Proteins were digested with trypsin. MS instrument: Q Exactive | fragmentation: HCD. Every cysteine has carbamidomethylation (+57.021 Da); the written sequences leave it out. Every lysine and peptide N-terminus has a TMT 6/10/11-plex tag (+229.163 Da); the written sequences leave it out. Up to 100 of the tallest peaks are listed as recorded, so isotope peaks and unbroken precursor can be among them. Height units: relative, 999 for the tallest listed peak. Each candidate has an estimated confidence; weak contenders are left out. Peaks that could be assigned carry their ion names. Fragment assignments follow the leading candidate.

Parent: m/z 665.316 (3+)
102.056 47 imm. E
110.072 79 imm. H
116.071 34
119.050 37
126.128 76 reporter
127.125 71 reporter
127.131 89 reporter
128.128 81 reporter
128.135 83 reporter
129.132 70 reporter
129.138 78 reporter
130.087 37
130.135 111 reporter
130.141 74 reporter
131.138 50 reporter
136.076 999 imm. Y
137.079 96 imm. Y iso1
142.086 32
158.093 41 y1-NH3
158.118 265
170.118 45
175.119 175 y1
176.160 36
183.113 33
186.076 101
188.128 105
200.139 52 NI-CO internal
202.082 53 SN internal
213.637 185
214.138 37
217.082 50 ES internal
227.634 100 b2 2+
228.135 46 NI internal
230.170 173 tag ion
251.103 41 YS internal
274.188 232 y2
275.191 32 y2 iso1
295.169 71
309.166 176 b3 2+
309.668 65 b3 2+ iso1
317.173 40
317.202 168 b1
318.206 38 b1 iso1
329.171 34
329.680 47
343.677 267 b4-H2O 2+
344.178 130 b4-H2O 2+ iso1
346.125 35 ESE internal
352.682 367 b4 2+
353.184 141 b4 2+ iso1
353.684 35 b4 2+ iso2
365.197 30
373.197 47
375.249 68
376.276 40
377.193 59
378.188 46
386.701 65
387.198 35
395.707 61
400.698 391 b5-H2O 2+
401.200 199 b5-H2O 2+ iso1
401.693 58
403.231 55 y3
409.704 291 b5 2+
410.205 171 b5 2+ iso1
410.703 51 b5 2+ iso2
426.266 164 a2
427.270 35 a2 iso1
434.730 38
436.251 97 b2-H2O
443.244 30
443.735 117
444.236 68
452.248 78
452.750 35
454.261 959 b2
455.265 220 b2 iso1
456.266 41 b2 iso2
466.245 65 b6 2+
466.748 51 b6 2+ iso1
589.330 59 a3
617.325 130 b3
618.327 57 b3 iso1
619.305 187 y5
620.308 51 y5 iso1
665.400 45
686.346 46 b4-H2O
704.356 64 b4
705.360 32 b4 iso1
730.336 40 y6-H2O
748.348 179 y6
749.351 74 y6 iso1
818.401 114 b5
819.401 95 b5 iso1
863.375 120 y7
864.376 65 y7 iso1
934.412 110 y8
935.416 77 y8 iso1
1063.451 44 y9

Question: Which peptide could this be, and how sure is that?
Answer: SHYSNIEAN[Deamidated]ESEEVR
Confidence: 99%